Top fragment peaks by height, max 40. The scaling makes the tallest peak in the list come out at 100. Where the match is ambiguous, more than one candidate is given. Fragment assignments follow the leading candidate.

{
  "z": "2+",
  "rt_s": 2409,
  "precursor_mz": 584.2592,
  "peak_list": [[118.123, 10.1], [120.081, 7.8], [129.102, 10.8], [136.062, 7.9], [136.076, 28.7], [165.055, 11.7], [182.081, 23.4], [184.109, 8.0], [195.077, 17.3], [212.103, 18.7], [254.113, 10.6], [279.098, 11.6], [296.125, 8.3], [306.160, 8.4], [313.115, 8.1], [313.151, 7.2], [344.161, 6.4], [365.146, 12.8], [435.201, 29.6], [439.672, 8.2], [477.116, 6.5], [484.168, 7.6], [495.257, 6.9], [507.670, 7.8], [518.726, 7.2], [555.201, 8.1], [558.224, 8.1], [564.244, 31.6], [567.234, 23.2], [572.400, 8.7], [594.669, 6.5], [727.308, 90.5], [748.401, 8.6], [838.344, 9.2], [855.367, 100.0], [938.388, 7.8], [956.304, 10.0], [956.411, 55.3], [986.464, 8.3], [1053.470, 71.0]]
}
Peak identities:
ion	m/z
y(2)	306.160
y(3)	435.201
y(4)	564.244
y(5)	727.308
y(6)	855.367
y(7)	956.411
y(8)	1053.470
b(2)	212.103
b(3)	313.151
y(6)-NH3	838.344
y(8)-NH3++	518.726
b(2)-NH3	195.077
b(3)-NH3	296.125
a(2)	184.109
imm(Y)	136.076
Possible peptides: {"NPTQYEERM": 0.99}
PTMs: none; Formula: C48H74N14O18S; Monoisotopic mass: 1166.5026 Da; Mass error: +1.0 ppm; Matched intensity: 66%; Backbone bonds with an ion: 7 of 8; Species: Homo sapiens; Observed mass: 1166.504 Da; Order not shown by the fragments: R8-M9

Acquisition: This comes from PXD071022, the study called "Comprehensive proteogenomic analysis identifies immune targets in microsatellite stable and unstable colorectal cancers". Derived from Homo sapiens. The sample: material: primary tumor tissue (rectum); clinical group: rectum adenocarcinoma; extract: HLA class I peptides (W6/32 immunoprecipitation). Measurement was carried out with no protease digestion. For these measurements the instrument was Orbitrap Ascend.